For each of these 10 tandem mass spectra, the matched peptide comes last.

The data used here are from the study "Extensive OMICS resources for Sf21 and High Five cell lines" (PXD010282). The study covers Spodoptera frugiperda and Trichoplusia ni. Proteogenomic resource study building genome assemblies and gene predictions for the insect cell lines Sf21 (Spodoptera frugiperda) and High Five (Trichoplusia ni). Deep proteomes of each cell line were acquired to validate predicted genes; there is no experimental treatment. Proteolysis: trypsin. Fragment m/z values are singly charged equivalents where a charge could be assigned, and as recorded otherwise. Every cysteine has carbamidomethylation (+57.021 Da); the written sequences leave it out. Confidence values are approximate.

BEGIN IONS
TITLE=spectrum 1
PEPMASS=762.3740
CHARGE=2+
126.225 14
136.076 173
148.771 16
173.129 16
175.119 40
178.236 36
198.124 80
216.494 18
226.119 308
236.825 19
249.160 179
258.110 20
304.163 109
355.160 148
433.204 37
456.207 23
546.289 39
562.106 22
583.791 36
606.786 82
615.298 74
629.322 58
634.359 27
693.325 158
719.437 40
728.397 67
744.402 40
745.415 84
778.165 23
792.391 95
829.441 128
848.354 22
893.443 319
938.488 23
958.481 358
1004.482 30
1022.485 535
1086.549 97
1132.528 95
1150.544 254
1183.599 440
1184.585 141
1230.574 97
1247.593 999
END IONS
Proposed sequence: LYPQETVM(+15.99)LEER (near certain, 99%)
Mass error: -0.2 ppm
Matched peaks: imm. Y (136.08) | y1 (175.12) | internal PQ-CO (198.12) | internal PQ (226.12) | a2 (249.16) | internal QE (258.11) | y2 (304.16) | internal PQE (355.16) | y3 (433.20) | internal PQET (456.21) | y4 (546.29) | y10-H2O++ (615.30) | y5 (693.33) | y6-CH4SO (728.40) | y6 (792.39) | y7-CH4SO (829.44) | y7 (893.44) | y8-CH4SO (958.48) | y8-H2O (1004.48) | y8 (1022.49) | y9-CH4SO (1086.55) | y9-H2O (1132.53) | y9 (1150.54) | y10-CH4SO (1183.60) | y10-NH3 (1230.57) | y10 (1247.59)

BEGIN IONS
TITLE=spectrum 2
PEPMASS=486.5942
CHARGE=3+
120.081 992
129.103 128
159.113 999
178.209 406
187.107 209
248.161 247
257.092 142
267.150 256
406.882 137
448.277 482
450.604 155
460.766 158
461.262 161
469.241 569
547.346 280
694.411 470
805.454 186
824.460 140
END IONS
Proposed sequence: SVFFGPEFVTVTK (near certain, 99%)
Mass error: +0.4 ppm; Source protein: NFU1 iron-sulfur cluster scaffold homolog, mitochondrial (LOC113491763, A0A7E5V8Y0); Location: 111-123
Matched peaks: imm. F (120.08) | y1-H2O (129.10) | a2 (159.11) | b2 (187.11) | y2 (248.16) | y4 (448.28) | y5 (547.35) | y6 (694.41) | y7-H2O (805.45)

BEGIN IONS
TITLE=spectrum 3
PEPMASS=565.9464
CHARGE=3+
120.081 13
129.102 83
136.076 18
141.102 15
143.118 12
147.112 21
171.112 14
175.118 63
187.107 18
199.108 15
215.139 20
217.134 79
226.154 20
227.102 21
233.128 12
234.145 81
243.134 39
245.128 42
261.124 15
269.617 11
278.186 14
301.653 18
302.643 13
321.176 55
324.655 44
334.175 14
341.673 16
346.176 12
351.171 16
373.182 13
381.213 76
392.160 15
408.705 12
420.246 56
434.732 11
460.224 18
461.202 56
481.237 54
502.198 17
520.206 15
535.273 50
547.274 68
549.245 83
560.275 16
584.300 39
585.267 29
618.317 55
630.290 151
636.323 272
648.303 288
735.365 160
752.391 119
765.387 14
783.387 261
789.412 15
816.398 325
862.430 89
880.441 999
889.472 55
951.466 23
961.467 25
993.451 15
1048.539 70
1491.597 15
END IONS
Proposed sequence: KPSM(+15.99)STPAPFTDVSSK (near certain, 99%)
Mass error: -0.7 ppm; Source protein: Transcriptional repressor p66-alpha-like (LOC113506359, A0A7E5WXV9); Location: 83-98
Matched peaks: imm. F (120.08) | y1-H2O (129.10) | y1 (147.11) | internal TP-CO (171.11) | internal VS (187.11) | internal TP (199.11) | internal PF-CO (217.13) | b2 (226.15) | y2 (234.15) | internal PF (245.13) | y3 (321.18) | b6++ (324.66) | internal PFT (346.18) | b7++ (373.18) | b8++ (408.71) | y4 (420.25) | b4 (460.22) | internal PFTD (461.20) | internal PSM(+15.99)ST (520.21) | y5 (535.27) | parent-NH3+++ (560.28) | b6-CH4SO (584.30) | y6-H2O (618.32) | b6-H2O (630.29) | y6 (636.32) | b6 (648.30) | b8-CH4SO (752.39) | y7-H2O (765.39) | y7 (783.39) | b8 (816.40) | y8-H2O (862.43) | y8 (880.44) | y9 (951.47) | y10 (1048.54)

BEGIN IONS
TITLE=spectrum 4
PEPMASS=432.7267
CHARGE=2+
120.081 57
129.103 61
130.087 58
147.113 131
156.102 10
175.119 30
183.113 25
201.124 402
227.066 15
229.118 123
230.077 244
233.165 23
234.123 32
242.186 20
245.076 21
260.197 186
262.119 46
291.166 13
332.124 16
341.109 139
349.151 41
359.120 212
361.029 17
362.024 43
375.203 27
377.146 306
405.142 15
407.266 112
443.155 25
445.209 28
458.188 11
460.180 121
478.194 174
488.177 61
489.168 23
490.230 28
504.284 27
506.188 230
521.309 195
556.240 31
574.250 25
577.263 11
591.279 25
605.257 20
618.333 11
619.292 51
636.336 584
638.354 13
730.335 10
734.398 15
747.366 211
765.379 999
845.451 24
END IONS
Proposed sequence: VEDNFIK (very likely, 95%); alternatively VEDNFLK (long shot, 5%)
Mass alone cannot separate the I and L versions.
Mass error: -0.0 ppm
Matched peaks for the leading candidate: imm. F (120.08) | y1-H2O (129.10) | y1-NH3 (130.09) | y1 (147.11) | a2 (201.12) | internal ED-H2O (227.07) | b2 (229.12) | internal DN (230.08) | internal NF-CO (234.12) | y2-H2O (242.19) | internal ED (245.08) | y2 (260.20) | internal NF (262.12) | internal EDN-H2O (341.11) | internal EDN (359.12) | internal NFI (375.20) | internal DNF (377.15) | y3 (407.27) | b4 (458.19) | internal DNFI (490.23) | y4-NH3 (504.28) | internal EDNF (506.19) | y4 (521.31) | a5 (577.26) | b5 (605.26) | y5 (636.34) | y6-H2O (747.37) | y6 (765.38)

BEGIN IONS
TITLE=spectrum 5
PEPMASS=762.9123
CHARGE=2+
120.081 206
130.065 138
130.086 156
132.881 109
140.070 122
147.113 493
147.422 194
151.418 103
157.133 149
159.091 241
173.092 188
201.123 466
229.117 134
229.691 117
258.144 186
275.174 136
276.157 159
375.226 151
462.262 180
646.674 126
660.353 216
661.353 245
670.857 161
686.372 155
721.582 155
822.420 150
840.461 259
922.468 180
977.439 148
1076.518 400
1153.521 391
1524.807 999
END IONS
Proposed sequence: LASWNLHQLSVEK (near certain, 99%)
Mass error: +0.3 ppm; Source protein: Endonuclease/exonuclease/phosphatase family domain-containing protein 1-like isoform X1 (LOC113507894, A0A7E5X2F6); Location: 297-309
Matched peaks: y1-NH3 (130.09) | y1 (147.11) | a2 (157.13) | imm. W (159.09) | y2-H2O (258.14) | y2 (276.16) | y3 (375.23) | y4 (462.26) | y11++ (670.86) | y6-NH3 (686.37) | b7 (822.42) | y7 (840.46)

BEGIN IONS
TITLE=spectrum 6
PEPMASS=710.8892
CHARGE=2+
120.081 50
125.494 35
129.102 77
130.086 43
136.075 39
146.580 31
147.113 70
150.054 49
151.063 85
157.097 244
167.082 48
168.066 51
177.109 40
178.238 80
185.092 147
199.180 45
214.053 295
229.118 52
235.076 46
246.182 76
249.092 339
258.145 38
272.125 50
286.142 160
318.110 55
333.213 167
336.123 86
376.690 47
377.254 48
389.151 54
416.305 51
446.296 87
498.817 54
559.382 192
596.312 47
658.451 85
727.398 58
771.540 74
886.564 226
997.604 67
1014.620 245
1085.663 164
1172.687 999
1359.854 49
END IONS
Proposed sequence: TM(+15.99)SAQDLVLLSVK (near certain, 99%)
Mass error: -0.3 ppm; Source protein: AP-3 complex subunit beta (LOC113493788, A0A7E5VH10); Location: 1003-1015
Matched peaks: y1-H2O (129.10) | y1-NH3 (130.09) | y1 (147.11) | b2-CH4SO (185.09) | internal DL (229.12) | internal M(+15.99)S (235.08) | y2 (246.18) | b2 (249.09) | b3-CH4SO (272.13) | b3-H2O (318.11) | y3 (333.21) | b3 (336.12) | b4-H2O (389.15) | y4 (446.30) | y5 (559.38) | y6 (658.45) | y7 (771.54) | y8 (886.56) | y9-NH3 (997.60) | y9 (1014.62) | y10 (1085.66) | y11 (1172.69)

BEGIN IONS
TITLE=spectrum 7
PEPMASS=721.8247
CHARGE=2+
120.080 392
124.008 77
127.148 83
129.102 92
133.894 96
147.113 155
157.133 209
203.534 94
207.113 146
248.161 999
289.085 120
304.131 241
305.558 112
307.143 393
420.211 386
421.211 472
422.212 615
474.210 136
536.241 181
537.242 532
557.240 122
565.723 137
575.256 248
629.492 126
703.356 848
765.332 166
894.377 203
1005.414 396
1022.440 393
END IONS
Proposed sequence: FSSVQECAQVCK (very likely, 90%)
Mass error: +1.3 ppm; Source protein: Hemolin (LOC113507179, A0A7E5WY89); Location: 2186-2197
Matched peaks: imm. F (120.08) | y1-H2O (129.10) | y1 (147.11) | a2 (207.11) | b3-H2O (304.13) | y2 (307.14) | b4 (421.21) | y6 (765.33) | y7 (894.38) | y8-NH3 (1005.41) | y8 (1022.44)

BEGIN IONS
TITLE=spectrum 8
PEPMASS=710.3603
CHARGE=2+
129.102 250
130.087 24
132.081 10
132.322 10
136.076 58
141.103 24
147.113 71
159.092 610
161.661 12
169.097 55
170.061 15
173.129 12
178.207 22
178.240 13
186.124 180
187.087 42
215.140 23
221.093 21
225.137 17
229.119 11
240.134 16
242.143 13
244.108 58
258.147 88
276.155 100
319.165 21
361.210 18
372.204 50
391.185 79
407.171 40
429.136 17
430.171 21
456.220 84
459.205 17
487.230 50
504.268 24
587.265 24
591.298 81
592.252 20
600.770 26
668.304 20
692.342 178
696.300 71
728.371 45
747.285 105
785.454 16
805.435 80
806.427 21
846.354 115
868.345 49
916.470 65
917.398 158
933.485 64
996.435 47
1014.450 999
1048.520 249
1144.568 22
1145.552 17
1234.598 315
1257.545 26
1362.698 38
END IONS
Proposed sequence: GKWDQLTSLDEK (near certain, 99%)
Mass error: +1.3 ppm; Source protein: Damage-control phosphatase ARMT1 (LOC113505543, A0A7E5WTF8); Location: 656-667
Matched peaks: y1-H2O (129.10) | y1-NH3 (130.09) | y1 (147.11) | imm. W (159.09) | b2-NH3 (169.10) | b2 (186.12) | internal LT (215.14) | internal LD (229.12) | y2-H2O (258.15) | y2 (276.16) | b3 (372.20) | y3 (391.19) | internal WDQ (430.17) | b4 (487.23) | y4 (504.27) | y5 (591.30) | y6 (692.34) | b6 (728.37) | y7 (805.44) | b8 (916.47) | y8 (933.49) | y9 (1048.52) | b10 (1144.57) | y10 (1234.60) | y11 (1362.70)

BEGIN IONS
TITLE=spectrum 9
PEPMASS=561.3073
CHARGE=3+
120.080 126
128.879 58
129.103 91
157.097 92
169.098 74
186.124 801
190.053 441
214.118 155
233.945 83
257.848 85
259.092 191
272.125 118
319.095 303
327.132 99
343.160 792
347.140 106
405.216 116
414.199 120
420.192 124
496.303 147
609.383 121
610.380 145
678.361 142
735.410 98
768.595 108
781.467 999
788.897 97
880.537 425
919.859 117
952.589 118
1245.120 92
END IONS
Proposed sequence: NVIEM(+15.99)QAVTALAHLR (very likely, 90%)
Mass error: +1.2 ppm
Matched peaks: a2 (186.12) | b2 (214.12) | internal M(+15.99)QA (347.14) | y4 (496.30) | y5 (609.38) | y12++ (678.36) | y7 (781.47) | y8 (880.54)

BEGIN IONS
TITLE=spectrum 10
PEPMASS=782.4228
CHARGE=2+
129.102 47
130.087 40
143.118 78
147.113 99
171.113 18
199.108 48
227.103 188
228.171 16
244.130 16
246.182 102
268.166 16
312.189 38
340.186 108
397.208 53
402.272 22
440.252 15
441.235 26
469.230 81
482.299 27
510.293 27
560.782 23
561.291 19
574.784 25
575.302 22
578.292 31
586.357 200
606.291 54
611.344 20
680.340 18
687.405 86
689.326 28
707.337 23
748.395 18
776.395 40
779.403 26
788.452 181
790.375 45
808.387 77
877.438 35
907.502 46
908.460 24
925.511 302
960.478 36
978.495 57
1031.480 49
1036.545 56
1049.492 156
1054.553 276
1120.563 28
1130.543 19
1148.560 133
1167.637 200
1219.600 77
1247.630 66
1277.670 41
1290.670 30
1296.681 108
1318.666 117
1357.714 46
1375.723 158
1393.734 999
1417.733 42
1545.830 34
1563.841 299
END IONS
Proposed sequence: GLPEIEHTTPSGVVK (near certain, 99%)
Mass error: +0.4 ppm; Source protein: NPC intracellular cholesterol transporter 1 isoform X1 (LOC113497190, A0A7E5VWB4); Location: 452-466
Matched peaks: y1-H2O (129.10) | y1-NH3 (130.09) | a2 (143.12) | y1 (147.11) | b2 (171.11) | internal TP (199.11) | internal PE (227.10) | y2-H2O (228.17) | internal SGV (244.13) | y2 (246.18) | b3 (268.17) | internal LPE (340.19) | b4 (397.21) | y4 (402.27) | internal PSGVV (440.25) | internal PEIE (469.23) | a5 (482.30) | b5 (510.29) | y6 (586.36) | internal PEIEH (606.29) | y7 (687.41) | internal PEIEHT (707.34) | a7 (748.40) | b7 (776.40) | y8 (788.45) | b8 (877.44) | y9-H2O (907.50) | y9 (925.51) | b9-H2O (960.48) | b9 (978.50) | y10-H2O (1036.55) | y10 (1054.55) | y11 (1167.64) | b12 (1219.60) | a13 (1290.67) | y12 (1296.68) | b13 (1318.67) | y13-H2O (1375.72) | y13 (1393.73) | b14 (1417.73) | parent (1563.84)